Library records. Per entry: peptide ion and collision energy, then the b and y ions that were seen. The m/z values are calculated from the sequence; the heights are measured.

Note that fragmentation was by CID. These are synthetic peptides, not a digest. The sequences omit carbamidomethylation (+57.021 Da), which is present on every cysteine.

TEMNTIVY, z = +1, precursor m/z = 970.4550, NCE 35
690.313(100) b6
789.381(91) b7
577.229(12) b5
476.181(9) b4
609.324(5) y5
740.365(5) y6
362.138(4) b3

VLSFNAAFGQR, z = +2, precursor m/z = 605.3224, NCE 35
997.485(100) y9
507.267(48) y4
578.305(44) y5
763.385(40) y7
360.199(37) y3
499.246(34) y9 2+
649.342(28) y6
910.453(21) y8
213.160(14) b2
555.788(14) y10 2+
850.446(14) b8
561.303(12) b5
703.377(10) b7
300.192(8) b3
632.340(8) b6
1035.526(6) b10
303.178(4) y2
447.260(3) b4
455.730(3) y8 2+
175.119(2) y1
382.196(2) y7 2+
907.467(2) b9
1110.569(2) y10
325.174(1) y6 2+

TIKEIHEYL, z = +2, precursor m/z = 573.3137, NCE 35
507.766(100) b8 2+
466.248(54) y7 2+
931.488(49) y7
426.235(37) b7 2+
851.462(31) b7
722.420(28) b6
561.267(25) y4
295.165(20) y2
803.393(17) y6
215.139(13) b2
472.277(13) b4
424.208(9) y3
674.351(9) y5
585.361(8) b5
361.713(7) b6 2+
522.790(6) y8 2+
343.234(4) b3
293.184(2) b5 2+
1014.525(2) b8

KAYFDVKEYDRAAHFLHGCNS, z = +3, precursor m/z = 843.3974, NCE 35
1046.524(100) b17 2+
1200.545(89) y20 2+
1165.026(76) y19 2+
977.994(75) b16 2+
952.447(59) y16 2+
1083.495(47) y18 2+
921.452(42) b15 2+
834.356(40) y7
1009.961(38) y17 2+
574.204(37) y5
779.388(33) b13 2+
635.299(32) y11 2+
902.913(24) y15 2+
625.298(21) b5
687.288(20) y6
774.344(20) y13 2+
1075.034(18) b18 2+
971.415(17) y8
1259.594(12) b10
708.351(11) b11 2+
724.366(11) b6
743.870(9) b12 2+
1113.489(9) y10
1269.591(8) y11
437.145(7) y4
692.812(7) y12 2+
510.271(6) b4
557.248(6) y10 2+
847.918(6) b14 2+
363.203(5) b3
380.123(5) y3
981.504(5) b8
1042.452(5) y9
852.461(4) b7
630.301(3) b10 2+
1144.567(3) b9
486.211(2) y8 2+
572.787(2) b9 2+
1155.050(2) b19 2+
491.256(1) b8 2+
1384.618(1) y12
1557.770(1) b13

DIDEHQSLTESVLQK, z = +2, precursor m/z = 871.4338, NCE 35
1004.562(100) y9
1132.621(65) y10
813.920(58) y14 2+
738.305(55) b6
757.378(54) y13 2+
804.446(54) y7
635.344(47) y11 2+
610.247(34) b5
1467.696(34) b13
574.356(33) y5
699.865(30) y12 2+
1168.512(26) b10
917.530(25) y8
938.421(25) b8
1269.680(22) y11
388.255(20) y3
703.398(20) y6
1354.612(19) b12
825.337(18) b7
1255.544(14) b11
1595.755(14) b14
1039.469(10) b9
487.324(8) y4
275.171(5) y2
628.276(5) b11 2+
1513.749(4) y13
344.145(3) b3
566.814(3) y10 2+
677.810(3) b12 2+
734.352(3) b13 2+
584.759(2) b10 2+
798.381(2) b14 2+
413.172(1) b7 2+
473.188(1) b4
520.238(1) b9 2+

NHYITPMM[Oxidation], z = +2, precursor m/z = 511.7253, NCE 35
394.146(100) y3
629.304(85) b5
495.194(40) y4
528.257(33) b4
857.397(32) b7
166.053(12) y1
415.172(5) b3
297.094(3) y2
252.109(2) b2
429.202(2) b7 2+
771.342(2) y6
454.704(1) y7 2+
726.357(1) b6

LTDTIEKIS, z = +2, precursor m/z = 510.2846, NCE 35
805.430(100) y7
914.519(81) b8
457.763(77) b8 2+
801.435(77) b7
476.271(74) y4
431.214(61) b4
589.356(35) y5
215.139(32) b2
544.298(29) b5
690.403(26) y6
401.221(23) b7 2+
347.229(19) y3
673.340(19) b6
453.743(16) y8 2+
219.134(13) y2
906.478(13) y8
330.166(10) b3
403.219(6) y7 2+

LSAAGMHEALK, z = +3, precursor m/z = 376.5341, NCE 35
464.239(100) y9 2+
507.755(84) y10 2+
428.721(11) y8 2+
201.123(10) b2
393.202(7) y7 2+
364.692(3) y6 2+
597.336(1) y5

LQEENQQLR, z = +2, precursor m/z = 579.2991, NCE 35
916.448(100) y7
242.150(27) b2
787.406(21) y6
522.757(19) y8 2+
658.363(17) y5
416.262(12) y3
544.320(11) y4
371.193(10) b3
288.203(8) y2
500.235(7) b4
175.119(6) y1
742.337(6) b6
983.479(6) b8
458.728(4) y7 2+
870.395(4) b7
614.278(3) b5
329.685(2) y5 2+

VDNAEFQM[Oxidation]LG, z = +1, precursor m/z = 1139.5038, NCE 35
1064.472(100) b9
951.388(40) b8
804.352(17) b7
611.286(15) y5
464.217(9) y4
925.408(7) y8
676.294(5) b6
811.365(5) y7
740.328(4) y6
529.225(2) b5
336.159(1) y3
1040.435(1) y9

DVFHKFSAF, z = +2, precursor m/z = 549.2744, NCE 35
442.227(100) y7 2+
736.378(29) y6
466.735(22) b8 2+
599.319(22) y5
883.446(18) y7
368.692(15) y6 2+
491.761(15) y8 2+
774.393(9) b6
932.462(9) b8
215.103(8) b2
471.224(8) y4
499.230(8) b4
166.086(7) y1
237.123(5) y2
627.325(5) b5
861.425(5) b7
431.216(3) b7 2+
324.155(2) y3
362.171(2) b3

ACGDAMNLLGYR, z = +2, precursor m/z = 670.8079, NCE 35
395.204(100) y3
1109.541(92) y10
866.455(56) y7
508.288(55) y4
735.415(54) y6
946.412(44) b9
635.289(31) y11 2+
937.492(31) y8
621.372(29) y5
606.201(22) b6
833.328(22) b8
404.123(17) b4
475.161(17) b5
1052.519(17) y9
232.075(14) b2
338.182(12) y2
555.274(10) y10 2+
1166.497(10) b11
469.250(9) y8 2+
1003.434(9) b10
720.244(8) b7
289.096(4) b3
526.763(4) y9 2+

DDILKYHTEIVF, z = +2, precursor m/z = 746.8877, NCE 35
664.348(100) b11 2+
614.814(60) b10 2+
558.272(18) b9 2+
344.145(15) b3
608.329(13) y5
885.446(13) b7
1228.621(12) b10
631.861(9) y10 2+
457.229(8) b4
1036.546(7) y8
1115.537(7) b9
689.374(6) y11 2+
908.451(6) y7
443.227(4) b7 2+
585.324(4) b5
986.494(4) b8
265.155(3) y2
575.319(3) y9 2+
1149.630(3) y9
493.751(2) b8 2+
231.061(1) b2
1327.689(1) b11

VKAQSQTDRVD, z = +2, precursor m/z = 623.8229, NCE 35
1019.475(100) y9
557.304(58) b10 2+
820.380(37) y7
507.770(30) b9 2+
574.289(26) y10 2+
605.289(25) y5
948.438(23) y8
858.432(21) b8
389.214(19) y3
228.171(14) b2
733.348(9) y6
504.241(7) y4
299.208(5) b3
410.693(5) y7 2+
427.266(3) b4
510.241(2) y9 2+
514.298(2) b5
642.357(2) b6
743.405(2) b7
1014.533(1) b9